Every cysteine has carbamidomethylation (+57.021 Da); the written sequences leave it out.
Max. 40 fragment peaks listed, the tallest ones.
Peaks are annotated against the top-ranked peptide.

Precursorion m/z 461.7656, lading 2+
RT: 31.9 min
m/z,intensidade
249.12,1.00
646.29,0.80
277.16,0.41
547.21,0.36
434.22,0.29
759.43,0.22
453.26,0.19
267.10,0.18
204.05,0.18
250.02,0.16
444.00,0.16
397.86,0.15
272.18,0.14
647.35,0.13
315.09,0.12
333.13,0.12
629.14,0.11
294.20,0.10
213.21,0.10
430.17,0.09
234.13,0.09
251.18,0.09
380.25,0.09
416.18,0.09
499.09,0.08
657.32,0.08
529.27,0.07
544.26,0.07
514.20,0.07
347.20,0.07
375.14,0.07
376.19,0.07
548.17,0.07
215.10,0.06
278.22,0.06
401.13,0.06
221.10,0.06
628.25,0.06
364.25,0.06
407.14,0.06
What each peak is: 204.05 = y2 | 333.13 = y3 | 434.22 = y4 | 547.21 = y5 | 646.29 = y6 | 759.43 = y7 | 380.25 = y7^2 | 277.16 = b2 | 376.19 = b3 | 315.09 = y3-18 | 416.18 = y4-18 | 529.27 = y5-18 | 628.25 = y6-18 | 249.12 = a2 | 548.17 = y5 isotope | 647.35 = y6 isotope
Top candidate: YLVLTEGK
Estimated confidence: 0.99
Modifications: none
Formula: C43H71N9O13
Mass error: -0.5 ppm
Bonds covered: 6 of 7
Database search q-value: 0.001
Source protein: Probable iron-sulfur-binding oxidoreductase FadF (fadF, P45866)
Residues: 397-404
Neutral mass: 921.517 Da
Stretches of unproven order: G7-K8

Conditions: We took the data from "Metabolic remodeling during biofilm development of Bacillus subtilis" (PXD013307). Species: Bacillus subtilis subsp. subtilis NCIB 3610 = ATCC 6051 = DSM 10. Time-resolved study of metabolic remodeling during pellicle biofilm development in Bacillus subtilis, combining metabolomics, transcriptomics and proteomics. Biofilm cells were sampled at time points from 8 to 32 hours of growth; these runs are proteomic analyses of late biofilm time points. Cell pellets lysed in 6 M guanidine HCl with heating, methanol precipitation, reduction/alkylation (TCEP/CAA) in urea, overnight trypsin digestion, Strata-X desalting; peptides analysed by nanoLC-MS/MS on Orbitrap instruments. Experimental condition: strain: NCIB 3610; material: pellicle biofilm cells; time: 32 h. Proteolytic enzyme: trypsin. Peptides were fragmented with HCD. Fragment tolerance: 0.5 m/z.